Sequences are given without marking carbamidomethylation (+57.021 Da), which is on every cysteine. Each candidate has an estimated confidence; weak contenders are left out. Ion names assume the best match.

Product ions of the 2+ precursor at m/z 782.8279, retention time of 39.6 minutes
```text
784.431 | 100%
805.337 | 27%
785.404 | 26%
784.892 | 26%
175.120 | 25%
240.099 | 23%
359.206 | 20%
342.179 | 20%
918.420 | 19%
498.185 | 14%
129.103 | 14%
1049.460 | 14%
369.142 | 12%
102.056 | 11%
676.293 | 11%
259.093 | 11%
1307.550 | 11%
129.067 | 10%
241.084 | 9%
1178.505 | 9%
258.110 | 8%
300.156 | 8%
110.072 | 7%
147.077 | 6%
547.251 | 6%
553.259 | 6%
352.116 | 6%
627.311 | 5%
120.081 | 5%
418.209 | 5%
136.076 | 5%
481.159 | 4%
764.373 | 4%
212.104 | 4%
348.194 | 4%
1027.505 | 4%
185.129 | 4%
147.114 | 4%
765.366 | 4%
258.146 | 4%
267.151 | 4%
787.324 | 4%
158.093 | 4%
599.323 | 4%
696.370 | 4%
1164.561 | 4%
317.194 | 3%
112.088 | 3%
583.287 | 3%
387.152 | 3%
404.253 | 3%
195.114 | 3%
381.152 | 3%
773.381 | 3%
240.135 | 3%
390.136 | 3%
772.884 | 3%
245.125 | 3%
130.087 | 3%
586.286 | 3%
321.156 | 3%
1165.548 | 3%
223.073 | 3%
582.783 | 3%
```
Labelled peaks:
175.120,y1 +R
418.209,y3 +NE
547.251,y4 +E
676.293,y5 +E
805.337,y6 +E
918.420,y7 +I
1049.460,y8 +M
1178.505,y9 +E
1307.550,y10 +E
258.110,b2 +EQ
387.152,b3 +E
158.093,y1-NH3
787.324,y6-H2O
240.099,b2-H2O
241.084,b2-NH3
369.142,b3-H2O
498.185,b4-H2O
102.056,a1
390.136,internal EEM
112.088,imm. R-NH3
Putative peptide: EQEEMIEEENER
Match confidence: almost certain
Competing matches: n/a
PTMs: none
Elemental formula: C61H97N17O29S
Mass error: +3.4 ppm
Intensity explained: 38%
Backbone bonds with an ion: 9 of 11
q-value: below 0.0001
Source protein: Mrs7p (MRS7, A0A1D8PCG9)
Position in protein: 425-436
Protein's organism: Candida albicans
Neutral mass: 1563.641 Da

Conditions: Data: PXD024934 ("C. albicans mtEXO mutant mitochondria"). Sample from Candida albicans. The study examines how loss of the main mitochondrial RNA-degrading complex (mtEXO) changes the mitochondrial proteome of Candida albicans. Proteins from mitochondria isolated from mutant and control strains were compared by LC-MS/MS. Recorded for this sample: material: isolated mitochondria; extract: FASP trypsin digest. Protease: trypsin. Acquisition: HCD on LTQ Orbitrap Elite.